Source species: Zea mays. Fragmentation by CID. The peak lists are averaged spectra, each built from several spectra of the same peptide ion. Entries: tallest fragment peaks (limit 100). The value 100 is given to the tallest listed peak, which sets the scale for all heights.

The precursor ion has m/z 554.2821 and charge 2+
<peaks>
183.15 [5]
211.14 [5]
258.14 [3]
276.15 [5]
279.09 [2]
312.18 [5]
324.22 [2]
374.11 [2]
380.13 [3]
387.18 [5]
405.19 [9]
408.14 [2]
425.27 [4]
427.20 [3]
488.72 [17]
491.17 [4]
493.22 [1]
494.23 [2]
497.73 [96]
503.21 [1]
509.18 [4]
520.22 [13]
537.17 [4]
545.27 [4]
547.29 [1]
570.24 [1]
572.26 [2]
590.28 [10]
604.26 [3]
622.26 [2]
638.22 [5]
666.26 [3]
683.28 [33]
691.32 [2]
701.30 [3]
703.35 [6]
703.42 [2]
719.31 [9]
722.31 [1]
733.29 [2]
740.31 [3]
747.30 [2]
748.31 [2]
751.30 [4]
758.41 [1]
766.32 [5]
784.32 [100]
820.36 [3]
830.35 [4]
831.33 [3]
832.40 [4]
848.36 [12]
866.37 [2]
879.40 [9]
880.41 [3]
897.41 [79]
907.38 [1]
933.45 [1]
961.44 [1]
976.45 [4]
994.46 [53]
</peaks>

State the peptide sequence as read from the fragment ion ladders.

A neutral mass of 1106.550 Da follows from the precursor at m/z 554.2821 with charge 2+.

Stepping through the y ions from the C-terminus, beginning from water plus a proton (19.018):
y2 276.15: +257.13 = a gap (could be A + W, or E + K, or R + T, in either order)
y3 405.19: +129.04 = E
y4 520.22: +115.03 = D
y5 683.28: +163.06 = Y
y6 784.32: +101.04 = T
y7 897.41: +113.09 = L/I
y8 994.46: +97.05 = P
Taking the last y ion from MH+ leaves 113.10 = L/I

b ladder as read from the N-terminus, with a proton (1.007) as the base:
b2 211.14: +210.13 = a gap (could be L/I + P, in either order)
b3 324.22: +113.08 = L/I
b4 425.27: +101.05 = T
b6 703.35: +278.08 = a gap (could be D + Y, or M + M(+15.99), in either order)
b7 832.40: +129.05 = E
b8 961.44: +129.04 = E
Gap from the last b ion to MH+ - H2O: 128.11 = K

The peptide comes out as IPLTYDEEK, calculated mass 1106.550 Da. These steps cannot tell L from I.

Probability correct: 99%
Peak identities: 276.15: y2 | 405.19: y3 | 520.22: y4 | 683.28: y5 | 784.32: y6 | 897.41: y7 | 994.46: y8 | 497.73: y8^2 | 211.14: b2 | 324.22: b3 | 425.27: b4 | 703.35: b6 | 832.40: b7 | 961.44: b8 | 258.14: y2-18 | 387.18: y3-18 | 666.26: y5-17 | 766.32: y6-18 | 879.40: y7-18 | 976.45: y8-18 | 488.72: y8-18^2 | 183.15: a2 | 933.45: a8 | 545.27: parent-18^2 | 279.09: int(YD) | 312.18: int(PLT) | 374.11: int(DEE) | 380.13: int(TYD) | 408.14: int(YDE) | 493.22: int(LTYD) | 509.18: int(TYDE) | 537.17: int(YDEE) | 590.28: int(PLTYD) | 719.31: int(PLTYDE) | 880.41: y7-18 iso1